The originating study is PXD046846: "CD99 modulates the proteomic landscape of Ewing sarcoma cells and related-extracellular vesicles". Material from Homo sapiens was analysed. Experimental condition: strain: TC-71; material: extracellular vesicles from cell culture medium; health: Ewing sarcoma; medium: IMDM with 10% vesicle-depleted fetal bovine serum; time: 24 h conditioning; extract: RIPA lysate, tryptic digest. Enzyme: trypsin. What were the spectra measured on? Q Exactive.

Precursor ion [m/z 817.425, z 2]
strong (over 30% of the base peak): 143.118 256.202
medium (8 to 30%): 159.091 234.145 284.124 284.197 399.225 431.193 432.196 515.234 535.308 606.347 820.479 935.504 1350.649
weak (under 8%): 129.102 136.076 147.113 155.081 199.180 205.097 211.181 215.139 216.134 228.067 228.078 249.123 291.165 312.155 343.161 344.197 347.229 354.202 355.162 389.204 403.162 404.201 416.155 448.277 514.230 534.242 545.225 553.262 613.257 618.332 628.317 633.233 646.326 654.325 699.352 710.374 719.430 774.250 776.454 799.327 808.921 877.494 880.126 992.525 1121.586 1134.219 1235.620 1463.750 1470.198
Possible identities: {"(cam)-LLDNWDTLASTLSK": "good, 85%", "something unlisted": "speculative, 15%"}
Chemical formula: C72H116N18O25 | Calculated monoisotopic mass: 1632.8359 Da | Backbone bonds with an ion: 13 of 13 | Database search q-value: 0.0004 | Species: Bos taurus
Fragment matches: 147.113 [y1] | 234.145 [y2] | 347.229 [y3] | 448.277 [y4] | 535.308 [y5] | 606.347 [y6] | 719.430 [y7] | 820.479 [y8] | 935.504 [y9] | 1121.586 [y10] | 1235.620 [y11] | 1350.649 [y12] | 1463.750 [y13] | 284.197 [b2] | 399.225 [b3] | 699.352 [b5] | 129.102 [y1-H2O] | 216.134 [y2-H2O] | 143.118 [a1] | 256.202 [a2] | 215.139 [internal TL] | 343.161 [internal LDN] | 389.204 [internal STLS] | 403.162 [internal WDT] | 416.155 [internal DNW] | 159.091 [W immonium]